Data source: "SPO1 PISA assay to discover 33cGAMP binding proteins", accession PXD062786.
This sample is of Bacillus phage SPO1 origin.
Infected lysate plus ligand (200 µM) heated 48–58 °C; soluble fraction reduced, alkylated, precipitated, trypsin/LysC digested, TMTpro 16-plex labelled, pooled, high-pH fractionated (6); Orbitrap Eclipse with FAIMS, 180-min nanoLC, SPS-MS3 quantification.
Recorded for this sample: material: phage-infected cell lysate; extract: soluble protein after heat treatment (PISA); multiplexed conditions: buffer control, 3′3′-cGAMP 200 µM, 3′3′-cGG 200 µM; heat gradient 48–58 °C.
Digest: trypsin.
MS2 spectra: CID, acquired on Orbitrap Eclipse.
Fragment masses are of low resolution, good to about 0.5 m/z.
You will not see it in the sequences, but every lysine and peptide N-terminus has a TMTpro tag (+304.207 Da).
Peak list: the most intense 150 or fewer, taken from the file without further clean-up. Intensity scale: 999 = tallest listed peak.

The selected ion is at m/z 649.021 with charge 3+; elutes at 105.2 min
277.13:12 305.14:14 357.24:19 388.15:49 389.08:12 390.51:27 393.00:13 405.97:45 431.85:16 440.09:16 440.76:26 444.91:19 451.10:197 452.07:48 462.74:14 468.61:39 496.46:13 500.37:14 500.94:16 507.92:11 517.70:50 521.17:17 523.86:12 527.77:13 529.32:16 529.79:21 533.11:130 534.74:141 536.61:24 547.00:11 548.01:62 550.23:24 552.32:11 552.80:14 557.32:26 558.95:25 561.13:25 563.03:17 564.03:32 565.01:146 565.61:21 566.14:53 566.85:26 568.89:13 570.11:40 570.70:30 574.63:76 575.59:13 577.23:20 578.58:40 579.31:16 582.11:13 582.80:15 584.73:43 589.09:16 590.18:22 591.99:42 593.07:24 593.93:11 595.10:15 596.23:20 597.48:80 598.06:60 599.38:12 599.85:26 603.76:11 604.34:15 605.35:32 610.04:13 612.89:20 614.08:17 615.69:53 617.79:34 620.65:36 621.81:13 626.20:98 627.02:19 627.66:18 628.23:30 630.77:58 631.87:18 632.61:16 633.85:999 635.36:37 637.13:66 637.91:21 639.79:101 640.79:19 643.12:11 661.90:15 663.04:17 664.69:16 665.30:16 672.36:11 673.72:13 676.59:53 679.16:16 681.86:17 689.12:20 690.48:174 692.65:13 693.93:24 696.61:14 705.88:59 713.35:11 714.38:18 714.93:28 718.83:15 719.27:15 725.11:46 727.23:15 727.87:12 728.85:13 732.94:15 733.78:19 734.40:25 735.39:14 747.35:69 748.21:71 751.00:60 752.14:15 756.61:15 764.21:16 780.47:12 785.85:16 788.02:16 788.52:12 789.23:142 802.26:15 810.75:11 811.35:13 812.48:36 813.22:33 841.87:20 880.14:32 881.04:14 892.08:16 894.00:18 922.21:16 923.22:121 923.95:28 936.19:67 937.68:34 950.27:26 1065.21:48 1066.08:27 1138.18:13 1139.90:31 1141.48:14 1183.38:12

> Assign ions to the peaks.
y1 (451.10); y2 (565.01); y5 (880.14); y7++ (578.58); y8++ (628.23); b1 (405.97); b6 (789.23); b7 (936.19); b8 (1065.21); b8++ (533.11); b10++ (626.20); b11++ (690.48); y1 iso1 (452.07); y5 iso1 (881.04); b8 iso1 (1066.08)

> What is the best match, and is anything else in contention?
{"TGGGLVFEEGENK": "99%"}